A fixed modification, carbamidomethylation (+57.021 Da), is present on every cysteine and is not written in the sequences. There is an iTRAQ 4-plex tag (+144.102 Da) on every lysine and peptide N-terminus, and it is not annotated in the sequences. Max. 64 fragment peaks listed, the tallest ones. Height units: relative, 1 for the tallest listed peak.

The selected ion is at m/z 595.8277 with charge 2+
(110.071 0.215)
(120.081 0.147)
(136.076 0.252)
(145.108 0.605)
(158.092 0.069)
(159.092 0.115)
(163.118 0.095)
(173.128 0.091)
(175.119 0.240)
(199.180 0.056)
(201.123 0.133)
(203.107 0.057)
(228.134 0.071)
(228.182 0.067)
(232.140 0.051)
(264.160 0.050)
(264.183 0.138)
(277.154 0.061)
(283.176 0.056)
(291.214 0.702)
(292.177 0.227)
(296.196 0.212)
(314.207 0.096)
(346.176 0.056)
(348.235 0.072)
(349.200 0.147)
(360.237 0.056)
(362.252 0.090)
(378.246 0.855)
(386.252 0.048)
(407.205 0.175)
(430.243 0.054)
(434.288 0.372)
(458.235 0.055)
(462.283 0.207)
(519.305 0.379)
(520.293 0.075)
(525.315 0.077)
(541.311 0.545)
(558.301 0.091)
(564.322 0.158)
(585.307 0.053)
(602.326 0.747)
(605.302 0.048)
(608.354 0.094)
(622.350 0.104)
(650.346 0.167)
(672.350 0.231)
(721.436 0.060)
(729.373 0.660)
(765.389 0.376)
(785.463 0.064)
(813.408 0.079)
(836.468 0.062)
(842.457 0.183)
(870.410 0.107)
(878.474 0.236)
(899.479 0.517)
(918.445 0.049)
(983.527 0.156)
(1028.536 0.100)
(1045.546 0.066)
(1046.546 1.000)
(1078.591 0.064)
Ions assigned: [(378.246, "y2"), (291.214, "y1"), (729.373, "y5"), (145.108, "intact tag"), (541.311, "y3"), (899.479, "y7"), (519.305, "b4"), (434.288, "a3"), (136.076, "immonium Y"), (672.350, "y4"), (292.177, "b1"), (462.283, "b3"), (842.457, "y6"), (650.346, "b5"), (349.200, "b2"), (120.081, "immonium F"), (264.183, "a1"), (622.350, "a5"), (813.408, "b6"), (228.134, "internal GLG"), (360.237, "y2-H2O")]
Candidate: FGLGMYSK
Conf.: firm, 99%
Other contenders: -
Monoisotopic mass: 1189.6409 Da
Precursor error: -0.0 ppm
Matched intensity: 53%
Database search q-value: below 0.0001
Protein match: Dynein axonemal heavy chain 17 (Dnah17, Q69Z23)
Species: Mus musculus
Precursor neutral mass: 1189.641 Da

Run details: Sample species: Mus musculus. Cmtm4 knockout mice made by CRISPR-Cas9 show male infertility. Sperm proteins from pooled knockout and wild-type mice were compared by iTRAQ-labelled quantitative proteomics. Recorded for this sample: material: sperm; itraq mix: Cmtm4 knockout and wild type. Digestion: trypsin. Source instrument: Q Exactive.